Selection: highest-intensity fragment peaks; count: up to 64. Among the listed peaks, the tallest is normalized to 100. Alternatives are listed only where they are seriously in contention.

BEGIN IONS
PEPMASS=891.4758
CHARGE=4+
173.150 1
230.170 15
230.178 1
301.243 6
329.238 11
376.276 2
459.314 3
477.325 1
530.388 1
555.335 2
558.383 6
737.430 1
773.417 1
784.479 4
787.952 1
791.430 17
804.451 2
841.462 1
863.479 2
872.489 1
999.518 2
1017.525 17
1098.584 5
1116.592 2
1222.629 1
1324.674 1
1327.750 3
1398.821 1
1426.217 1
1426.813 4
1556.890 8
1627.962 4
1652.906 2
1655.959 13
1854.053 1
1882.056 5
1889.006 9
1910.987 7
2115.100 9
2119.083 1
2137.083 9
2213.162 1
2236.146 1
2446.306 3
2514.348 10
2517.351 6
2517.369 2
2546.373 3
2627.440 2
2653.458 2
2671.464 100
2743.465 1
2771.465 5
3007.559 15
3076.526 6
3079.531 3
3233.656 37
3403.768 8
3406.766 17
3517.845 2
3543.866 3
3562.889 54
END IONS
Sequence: [+229.1629]-VPEPGC[+57.0215]TK[+229.1629]VPEPGC[+57.0215]TK[+229.1629]VPEPGC[+57.0215]TK[+229.1629] with a sodium ion in place of a proton (+21.982 Da); the site is not settled 90%
From protein: Small proline-rich protein 3 (SPRR3, Q9UBC9)
Location: 61-84
Taxon: Homo sapiens
Neutral mass: 3561.874 Da
Peak assignments:
376.28 → y1
477.33 → y2
791.43 → y5
1017.53 → y7
1116.59 → y8
737.43 → y9++
787.95 → y10++
1889.01 → y13
2137.08 → y15
2236.15 → y16
329.24 → b1
555.34 → b3
1327.75 → b8
1426.81 → b9
2546.37 → b17
459.31 → y2-H2O
773.42 → y5-H2O
999.52 → y7-H2O
1098.58 → y8-H2O
1556.89 → y10-H2O
2119.08 → y15-H2O
301.24 → a1
1398.82 → a9
3562.89 → p
558.38 → internal TK[+229.1629]V
872.49 → internal PGC[+57.0215]TK[+229.1629]V
230.17 → whole tag

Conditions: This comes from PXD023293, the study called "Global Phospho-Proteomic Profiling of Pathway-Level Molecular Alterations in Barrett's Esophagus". The sample derives from Homo sapiens. The sample: material: esophageal biopsy; multiplexed: Barrett's esophagus, paired adjacent normal and non-Barrett's control biopsies. For digestion, trypsin was used. MS instrument: Q Exactive HF-X. The software merged each recognised isotope cluster into one peak at charge 1.